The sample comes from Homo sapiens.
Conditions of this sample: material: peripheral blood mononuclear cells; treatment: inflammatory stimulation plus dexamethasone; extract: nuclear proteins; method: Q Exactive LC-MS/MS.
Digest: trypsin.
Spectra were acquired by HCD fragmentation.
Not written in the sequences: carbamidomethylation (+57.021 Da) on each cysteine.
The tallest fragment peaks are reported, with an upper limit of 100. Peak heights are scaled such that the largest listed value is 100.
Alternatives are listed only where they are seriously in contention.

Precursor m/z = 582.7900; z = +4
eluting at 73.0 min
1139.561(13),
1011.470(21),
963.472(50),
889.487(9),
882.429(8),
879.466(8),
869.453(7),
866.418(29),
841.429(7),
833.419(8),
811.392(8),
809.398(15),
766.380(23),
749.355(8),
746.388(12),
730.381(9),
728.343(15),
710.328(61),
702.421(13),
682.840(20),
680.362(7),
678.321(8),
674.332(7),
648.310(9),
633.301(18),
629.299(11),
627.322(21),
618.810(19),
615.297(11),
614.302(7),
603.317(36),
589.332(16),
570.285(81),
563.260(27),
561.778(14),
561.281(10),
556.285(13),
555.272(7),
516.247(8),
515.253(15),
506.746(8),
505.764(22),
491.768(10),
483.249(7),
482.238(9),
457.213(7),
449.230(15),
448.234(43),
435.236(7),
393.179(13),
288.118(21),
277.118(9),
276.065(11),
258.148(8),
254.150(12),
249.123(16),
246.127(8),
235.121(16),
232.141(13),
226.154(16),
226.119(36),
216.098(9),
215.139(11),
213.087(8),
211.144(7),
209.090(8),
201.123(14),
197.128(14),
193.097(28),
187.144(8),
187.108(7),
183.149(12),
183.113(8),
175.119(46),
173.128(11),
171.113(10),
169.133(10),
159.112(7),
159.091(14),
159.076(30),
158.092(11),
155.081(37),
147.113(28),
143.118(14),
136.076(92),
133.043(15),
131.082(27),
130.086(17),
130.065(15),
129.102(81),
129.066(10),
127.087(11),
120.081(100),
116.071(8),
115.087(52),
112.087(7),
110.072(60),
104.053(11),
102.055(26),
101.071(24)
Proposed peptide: KPCNRPSGLEPQPGVFDCLR picked at isotope +1
Match probability: 0.90
PTMs: only the fixed ones
Backbone bonds with an ion: 11 of 19
Protein match: Tyrosine-protein kinase ZAP-70 (ZAP70, P43403)
Order not fixed by the main ion series: K1-P2, C3-L9, C18-L19
Fragment matches: immonium F (120.08) | b10++ (570.29) | y5 (710.33) | y8 (963.47) | y1 (175.12) | y3 (448.23) | y7 (866.42) | y4 (563.26) | immonium E (102.06) | immonium Q (101.07) | b9++ (505.76) | b18-H2O++ (1011.47) | b12++ (682.84) | b11++ (618.81) | b2 (226.15) | y6 (809.40) | immonium C(cam) (133.04) | b10-H2O++ isotope (561.78) | b10 (1139.56) | PGV internal (254.15) | y1-NH3 (158.09) | b10-H2O++ (561.28) | y8++ (482.24) | PGVFD internal (516.25) | b12-NH3++ (674.33) | immonium R-NH3 (112.09)